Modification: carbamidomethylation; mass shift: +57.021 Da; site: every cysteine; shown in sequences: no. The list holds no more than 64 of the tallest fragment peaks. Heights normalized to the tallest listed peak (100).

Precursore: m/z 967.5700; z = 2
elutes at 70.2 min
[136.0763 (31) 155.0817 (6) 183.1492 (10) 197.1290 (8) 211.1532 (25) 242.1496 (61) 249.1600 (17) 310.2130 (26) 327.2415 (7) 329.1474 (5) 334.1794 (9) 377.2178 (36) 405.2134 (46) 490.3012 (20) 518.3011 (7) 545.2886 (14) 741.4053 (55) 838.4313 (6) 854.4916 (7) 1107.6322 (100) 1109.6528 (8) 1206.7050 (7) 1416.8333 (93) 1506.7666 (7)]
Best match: AGIYIPIVPGVLPVHNFK
Match probability: 90%
Runners-up: none in contention
PTMs: none
Theoretical neutral mass: 1933.1189 Da
Precursor mass error: +3.4 ppm
Matched intensity: 86%
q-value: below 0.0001
Protein match: Methylenetetrahydrofolate reductase (metF, Q57C59)
Protein positions: 201-218
Observed mass: 1933.125 Da
Order not fixed by the main ion series: A1-I3, P6-I7, P9-V11, P13-V14, H15-K18
Fragment assignments: immonium Y (136.08); int(PG) (155.08); int(VP) (197.13); b3 (242.15); int(PIV) (310.21); int(GIY) (334.18); a4 (377.22); b4 (405.21); a5 (490.30); b5 (518.30); y4 (545.29); y6 (741.41); y7 (854.49); y10 (1107.63); y11 (1206.71); y13 (1416.83)

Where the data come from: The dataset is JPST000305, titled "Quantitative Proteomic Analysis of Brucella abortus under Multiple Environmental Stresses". Sample origin: Brucella abortus. Cells were washed, sonicated in lysis buffer, then proteins were reduced, alkylated and trypsin-digested in solution. Nano-LC C18, 195 min gradient, Q Exactive HF, data-dependent top-15 HCD, label-free quantification with Proteome Discoverer/SEQUEST. Sample conditions: strain: 104-M; material: cells. Digested with trypsin.